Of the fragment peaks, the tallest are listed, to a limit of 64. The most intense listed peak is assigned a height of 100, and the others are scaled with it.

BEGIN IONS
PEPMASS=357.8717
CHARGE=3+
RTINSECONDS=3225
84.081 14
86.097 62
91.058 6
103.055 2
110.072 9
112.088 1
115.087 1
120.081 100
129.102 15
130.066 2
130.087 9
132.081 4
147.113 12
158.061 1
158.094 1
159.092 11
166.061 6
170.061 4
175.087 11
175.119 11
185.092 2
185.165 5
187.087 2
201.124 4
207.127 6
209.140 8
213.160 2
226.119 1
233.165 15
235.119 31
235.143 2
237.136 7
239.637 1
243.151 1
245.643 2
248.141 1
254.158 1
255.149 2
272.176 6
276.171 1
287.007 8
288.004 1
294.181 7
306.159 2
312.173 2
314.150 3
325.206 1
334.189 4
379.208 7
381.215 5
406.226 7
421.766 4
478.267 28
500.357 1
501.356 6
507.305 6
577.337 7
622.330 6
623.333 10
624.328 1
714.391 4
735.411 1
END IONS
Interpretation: LFPHVPSFK, very strong
Calculated mass: 1070.5913 Da | Explained intensity: 69% | Protein match: N-alpha-acetyltransferase 15, NatA auxiliary subunit (DPMN_159697, A0A9D4IN35) | Species: Dreissena polymorpha | Observed mass: 1070.593 Da | Order not fixed by the main ion series: L1-F2
Peak labels:
m/z 84.081: K-NH3 immonium
m/z 86.097: L/I immonium
m/z 110.072: H immonium
m/z 120.081: F immonium
m/z 129.102: y1-H2O
m/z 130.087: y1-NH3
m/z 147.113: y1
m/z 185.092: PS internal
m/z 209.140: HV-CO internal
m/z 233.165: a2
m/z 235.119: PH internal
m/z 237.136: HV internal
m/z 239.637: y4^2
m/z 243.151: b2-H2O
m/z 248.141: b4^2
m/z 276.171: y2-H2O
m/z 294.181: y2
m/z 334.189: PHV internal
m/z 381.215: y3
m/z 406.226: y7^2
m/z 478.267: y4
m/z 577.337: y5
m/z 714.391: y6

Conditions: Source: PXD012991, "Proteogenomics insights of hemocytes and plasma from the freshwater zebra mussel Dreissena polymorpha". Sampled organism(s): Dreissena polymorpha. The protease used was trypsin. The peptides were measured on Q Exactive.